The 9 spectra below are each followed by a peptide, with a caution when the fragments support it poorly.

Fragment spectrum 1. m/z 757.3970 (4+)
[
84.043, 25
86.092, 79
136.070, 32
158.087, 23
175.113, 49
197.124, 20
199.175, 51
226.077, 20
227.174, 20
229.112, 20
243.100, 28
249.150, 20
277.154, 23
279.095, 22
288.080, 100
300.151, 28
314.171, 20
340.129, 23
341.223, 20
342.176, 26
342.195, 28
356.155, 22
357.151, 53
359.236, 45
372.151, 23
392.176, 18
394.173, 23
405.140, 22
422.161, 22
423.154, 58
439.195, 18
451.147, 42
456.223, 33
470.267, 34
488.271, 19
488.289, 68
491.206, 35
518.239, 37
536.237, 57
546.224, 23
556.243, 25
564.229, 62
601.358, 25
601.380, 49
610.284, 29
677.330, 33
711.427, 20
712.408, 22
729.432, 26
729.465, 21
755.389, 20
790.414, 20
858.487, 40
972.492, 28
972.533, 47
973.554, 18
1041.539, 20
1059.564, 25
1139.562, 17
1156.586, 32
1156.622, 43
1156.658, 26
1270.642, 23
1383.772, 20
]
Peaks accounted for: {"359.236": "y(3) +ALR", "488.289": "y(4) +E", "601.358": "y(5) +I", "729.432": "y(6) +Q", "972.492": "y(8) +NE", "1059.564": "y(9) +S", "1156.586": "y(10) +P", "1270.642": "y(11) +N", "288.080": "b(3) +N(+0.98)GD", "451.147": "b(4) +Y", "564.229": "b(5) +L", "790.414": "b(7) +IL", "470.267": "y(4)-H2O", "711.427": "y(6)-H2O", "712.408": "y(6)-NH3", "1041.539": "y(9)-H2O", "1139.562": "y(10)-NH3", "546.224": "b(5)-H2O", "423.154": "a(4)", "536.237": "a(5)", "314.171": "IEA internal", "342.176": "NQV internal", "357.151": "NNQ internal", "372.151": "NEQ internal", "456.223": "VNNQ internal"}
Best candidate: N(+0.98)GDYLILDAVNNQVLINPSNEQIEALR 90%
Precursor mass error: +7.7 ppm

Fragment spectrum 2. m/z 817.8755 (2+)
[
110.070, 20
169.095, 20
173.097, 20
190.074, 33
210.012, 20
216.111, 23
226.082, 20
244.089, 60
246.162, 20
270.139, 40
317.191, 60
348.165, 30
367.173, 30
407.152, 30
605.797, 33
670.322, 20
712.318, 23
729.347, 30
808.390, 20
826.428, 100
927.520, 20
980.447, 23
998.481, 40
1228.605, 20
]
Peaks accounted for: {"317.191": "y(3) +AAR", "729.347": "y(7)", "998.481": "y(10) +ATP", "244.089": "b(2) +NE", "407.152": "b(3) +Y", "712.318": "y(7)-NH3", "808.390": "y(8)-H2O", "226.082": "b(2)-H2O", "169.095": "PA internal"}
Best candidate: NEYTEATPPAEDAAR 85%; another sequence or form 15%
Precursor mass error: +8.8 ppm

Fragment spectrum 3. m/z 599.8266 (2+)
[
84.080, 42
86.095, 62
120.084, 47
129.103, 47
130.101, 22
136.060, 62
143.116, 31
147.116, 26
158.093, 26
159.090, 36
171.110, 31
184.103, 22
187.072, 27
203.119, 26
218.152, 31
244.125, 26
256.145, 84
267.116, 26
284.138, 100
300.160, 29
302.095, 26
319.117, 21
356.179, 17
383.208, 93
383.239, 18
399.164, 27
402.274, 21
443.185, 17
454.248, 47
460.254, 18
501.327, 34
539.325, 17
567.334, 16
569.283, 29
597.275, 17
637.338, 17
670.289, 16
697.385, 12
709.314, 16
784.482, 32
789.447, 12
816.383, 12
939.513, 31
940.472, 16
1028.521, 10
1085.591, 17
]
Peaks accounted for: {"147.116": "y(1) +K", "218.152": "y(2) +A", "402.274": "y(4) +AI", "784.482": "y(7) +PWV", "1028.521": "y(9) +ED", "1085.591": "y(10) +G", "171.110": "b(2) +LG", "300.160": "b(3) +E", "129.103": "y(1)-H2O", "143.116": "a(2)", "383.208": "PWV internal", "454.248": "PWVA internal", "567.334": "PWVAI internal", "86.095": "imm. L/I", "159.090": "imm. W"}
Best candidate: LGEDPWVAIAK 65%; another sequence or form 35%

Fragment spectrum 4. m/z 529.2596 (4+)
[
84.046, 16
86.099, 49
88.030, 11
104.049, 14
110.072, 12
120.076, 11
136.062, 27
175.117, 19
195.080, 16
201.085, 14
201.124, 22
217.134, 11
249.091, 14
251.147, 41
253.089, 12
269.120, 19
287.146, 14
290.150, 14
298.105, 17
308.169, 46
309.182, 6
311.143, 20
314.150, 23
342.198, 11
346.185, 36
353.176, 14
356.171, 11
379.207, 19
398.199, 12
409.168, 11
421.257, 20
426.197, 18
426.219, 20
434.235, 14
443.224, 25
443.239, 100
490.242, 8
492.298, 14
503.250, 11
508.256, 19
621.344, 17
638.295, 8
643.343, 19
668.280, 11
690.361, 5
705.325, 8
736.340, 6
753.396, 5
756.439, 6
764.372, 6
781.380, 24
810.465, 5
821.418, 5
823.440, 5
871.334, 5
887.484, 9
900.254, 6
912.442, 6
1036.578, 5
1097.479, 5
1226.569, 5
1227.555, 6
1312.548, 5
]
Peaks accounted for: {"175.117": "y(1) +R", "346.185": "y(3) +GN", "443.239": "y(4) +P", "643.343": "y(6) +SL", "756.439": "y(7) +I", "887.484": "y(8) +M", "251.147": "b(2) +IH", "308.169": "b(3) +G", "421.257": "b(4) +L", "492.298": "b(5) +A", "621.344": "b(6) +E", "781.380": "b(7) +C(+57.02)", "1097.479": "b(10) +MQG", "201.124": "IS internal", "379.207": "HGLA internal", "84.046": "imm. E-H2O", "86.099": "imm. L/I", "110.072": "imm. H"}
Best candidate: IHGLAEC(+57.02)MQGEMISLPGNR at M+1 99%
Source protein: ATP synthase subunit alpha (atpA, A6TG38)

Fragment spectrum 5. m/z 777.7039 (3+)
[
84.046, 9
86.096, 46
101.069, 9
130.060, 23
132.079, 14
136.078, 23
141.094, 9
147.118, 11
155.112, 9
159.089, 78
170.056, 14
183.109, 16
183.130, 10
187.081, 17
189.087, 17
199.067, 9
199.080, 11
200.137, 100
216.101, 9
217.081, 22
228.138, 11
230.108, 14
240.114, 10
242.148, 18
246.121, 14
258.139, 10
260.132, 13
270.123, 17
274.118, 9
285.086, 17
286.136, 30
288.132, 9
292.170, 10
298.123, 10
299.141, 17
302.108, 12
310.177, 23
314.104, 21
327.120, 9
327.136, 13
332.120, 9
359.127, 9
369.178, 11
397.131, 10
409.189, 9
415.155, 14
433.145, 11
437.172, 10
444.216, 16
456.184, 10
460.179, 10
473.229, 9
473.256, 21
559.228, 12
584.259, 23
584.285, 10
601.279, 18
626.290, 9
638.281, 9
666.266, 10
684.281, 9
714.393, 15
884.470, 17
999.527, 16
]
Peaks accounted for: {"310.177": "y(2) +YK", "714.393": "y(5) +LQY", "999.527": "y(8) +DGI", "228.138": "b(2) +NI", "444.216": "b(4) +DT", "559.228": "b(5) +D", "292.170": "y(2)-H2O", "584.285": "y(4)-NH3", "200.137": "a(2)", "84.046": "imm. Q-NH3", "86.096": "imm. L/I", "136.078": "imm. Y", "159.089": "imm. W"}
Best candidate: NIDTDTQWATWDGILQYYK 75%; another sequence or form 25%

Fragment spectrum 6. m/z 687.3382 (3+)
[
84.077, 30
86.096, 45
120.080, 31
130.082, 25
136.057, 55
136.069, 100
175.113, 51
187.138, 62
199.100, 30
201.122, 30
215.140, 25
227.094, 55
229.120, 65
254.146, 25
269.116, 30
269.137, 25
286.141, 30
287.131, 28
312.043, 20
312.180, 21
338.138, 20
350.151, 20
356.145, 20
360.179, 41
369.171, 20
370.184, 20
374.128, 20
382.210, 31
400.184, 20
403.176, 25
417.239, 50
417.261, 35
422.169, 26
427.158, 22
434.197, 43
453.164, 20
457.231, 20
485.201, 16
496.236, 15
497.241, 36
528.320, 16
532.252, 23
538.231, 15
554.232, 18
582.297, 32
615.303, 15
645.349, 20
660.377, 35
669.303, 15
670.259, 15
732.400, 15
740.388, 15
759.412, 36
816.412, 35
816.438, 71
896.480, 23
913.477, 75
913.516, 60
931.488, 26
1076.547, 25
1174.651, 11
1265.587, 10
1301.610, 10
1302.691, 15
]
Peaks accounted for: {"417.239": "y(3) +LER", "645.349": "y(5) +LD", "759.412": "y(6) +N", "816.412": "y(7) +G", "913.477": "y(8) +P", "457.231": "y(8) 2+", "1076.547": "y(9) +Y", "215.140": "b(2) +TI", "1301.610": "b(12)", "287.131": "y(2)-NH3", "86.096": "imm. L/I"}
Best candidate: TIAVEDEPEYPGNLDLER 85%; another sequence or form 15%
Precursor mass error: +8.8 ppm

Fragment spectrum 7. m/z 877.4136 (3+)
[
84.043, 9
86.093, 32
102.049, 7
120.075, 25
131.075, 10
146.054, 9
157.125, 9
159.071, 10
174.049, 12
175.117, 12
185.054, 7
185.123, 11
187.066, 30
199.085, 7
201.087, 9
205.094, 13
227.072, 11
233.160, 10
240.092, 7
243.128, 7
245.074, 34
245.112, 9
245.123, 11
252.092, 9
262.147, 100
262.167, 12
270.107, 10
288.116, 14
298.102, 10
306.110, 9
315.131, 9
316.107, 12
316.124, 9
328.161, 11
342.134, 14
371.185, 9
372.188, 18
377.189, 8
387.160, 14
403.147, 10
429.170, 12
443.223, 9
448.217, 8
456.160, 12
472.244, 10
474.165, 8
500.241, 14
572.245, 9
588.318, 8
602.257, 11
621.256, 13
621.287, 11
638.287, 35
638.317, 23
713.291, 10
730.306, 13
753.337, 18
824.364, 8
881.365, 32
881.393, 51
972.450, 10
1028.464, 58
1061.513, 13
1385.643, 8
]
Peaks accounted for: {"175.117": "y(1) +R", "262.147": "y(2) +S", "448.217": "y(4) +AD", "638.287": "y(5) +W(+3.99)", "824.364": "y(7) +AD", "881.365": "y(8) +G", "1028.464": "y(9) +F", "288.116": "b(3) +SAE", "403.147": "b(4) +D", "730.306": "b(7) +AQQ", "245.123": "y(2)-NH3", "621.256": "y(5)-NH3", "270.107": "b(3)-H2O", "972.450": "b(9)-H2O", "315.131": "DAQ internal", "328.161": "AQQ internal", "84.043": "imm. E-H2O"}
Best candidate: SAEDAQQFLAIADELFGADW(+3.99)ADSR 40%; another sequence or form 60%

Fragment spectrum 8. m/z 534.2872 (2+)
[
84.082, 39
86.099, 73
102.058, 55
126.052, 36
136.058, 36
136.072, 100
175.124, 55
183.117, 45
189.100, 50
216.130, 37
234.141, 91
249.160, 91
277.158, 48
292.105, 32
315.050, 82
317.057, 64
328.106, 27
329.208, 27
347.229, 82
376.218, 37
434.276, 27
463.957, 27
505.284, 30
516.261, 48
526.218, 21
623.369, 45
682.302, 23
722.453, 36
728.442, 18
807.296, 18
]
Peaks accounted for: {"234.141": "y(2) +SK", "347.229": "y(3) +L", "623.369": "y(5) +YI", "722.453": "y(6) +V", "216.130": "y(2)-H2O", "84.082": "imm. K-NH3", "86.099": "imm. L/I"}
Best candidate: ESEVYILSK 98%
Precursor mass error: +4.9 ppm; Source protein: Elongation factor Tu (tufA, A6TEX7)

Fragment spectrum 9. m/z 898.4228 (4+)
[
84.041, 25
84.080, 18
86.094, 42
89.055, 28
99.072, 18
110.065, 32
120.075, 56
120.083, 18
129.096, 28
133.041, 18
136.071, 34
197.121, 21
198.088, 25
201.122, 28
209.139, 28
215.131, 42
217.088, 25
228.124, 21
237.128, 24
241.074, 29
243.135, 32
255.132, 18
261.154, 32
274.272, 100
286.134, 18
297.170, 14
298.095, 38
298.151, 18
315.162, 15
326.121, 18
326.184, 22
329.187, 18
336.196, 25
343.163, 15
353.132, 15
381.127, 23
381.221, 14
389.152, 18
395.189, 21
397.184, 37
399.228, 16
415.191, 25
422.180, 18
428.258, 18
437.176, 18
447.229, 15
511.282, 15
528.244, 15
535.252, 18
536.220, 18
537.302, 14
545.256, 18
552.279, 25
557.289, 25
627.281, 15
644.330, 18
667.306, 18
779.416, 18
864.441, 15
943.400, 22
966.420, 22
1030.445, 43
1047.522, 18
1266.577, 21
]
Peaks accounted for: {"261.154": "y(2) +NK", "552.279": "y(4) +W(+3.99)T", "667.306": "y(5) +D", "943.400": "y(7) +EM(+15.99)", "201.122": "b(2) +VT", "315.162": "b(3) +N", "428.258": "b(4) +L", "644.330": "b(6) +TD", "535.252": "y(4)-NH3", "966.420": "y(8)-CH4SO", "511.282": "b(5)-H2O", "84.080": "imm. K-NH3", "86.094": "imm. L/I", "120.083": "imm. F"}
Best candidate: VTNLTDYGC(+57.02)FVEIEEGVEGLVHVSEM(+15.99)DW(+3.99)TNK 30%; another sequence or form 70%

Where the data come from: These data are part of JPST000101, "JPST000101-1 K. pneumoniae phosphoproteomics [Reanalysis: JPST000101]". Sample origin: Klebsiella pneumoniae. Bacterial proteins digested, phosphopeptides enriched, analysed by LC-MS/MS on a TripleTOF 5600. Enzyme used for proteolysis: trypsin. The instrument in this experiment was TripleTOF 5600.